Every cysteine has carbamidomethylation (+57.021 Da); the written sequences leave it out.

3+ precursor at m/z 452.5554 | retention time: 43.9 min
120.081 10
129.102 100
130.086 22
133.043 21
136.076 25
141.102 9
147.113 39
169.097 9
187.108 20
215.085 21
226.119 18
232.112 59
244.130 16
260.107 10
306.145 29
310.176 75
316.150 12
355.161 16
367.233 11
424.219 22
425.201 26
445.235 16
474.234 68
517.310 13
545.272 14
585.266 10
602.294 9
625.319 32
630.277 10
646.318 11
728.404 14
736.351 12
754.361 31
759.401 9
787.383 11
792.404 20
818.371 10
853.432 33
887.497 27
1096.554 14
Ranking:
1. CVDKVESIDYK, high, 99%
Modified residues: only the fixed ones; Cleavages seen: 8 of 10; Order not shown by the fragments: C1-V2, D3-K4
Identified fragments:
| m/z | ion |
|---|---|
| 147.113 | y1 +K |
| 310.176 | y2 +Y |
| 425.201 | y3 +D |
| 625.319 | y5 +SI |
| 754.361 | y6 +E |
| 853.432 | y7 +V |
| 1096.554 | y9 +DK |
| 260.107 | b2 +CV |
| 602.294 | b5 +DKV |
| 818.371 | b7 +ES |
| 129.102 | y1-18 |
| 130.086 | y1-17 |
| 736.351 | y6-18 |
| 585.266 | b5-17 |
| 133.043 | a1 |
| 232.112 | a2 |
| 244.130 | internal DK |
| 316.150 | internal VES |
| 136.076 | imm. Y |

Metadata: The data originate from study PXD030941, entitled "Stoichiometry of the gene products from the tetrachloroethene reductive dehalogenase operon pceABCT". Proteolytic enzyme: trypsin. Which instrument? Orbitrap Exploris 480.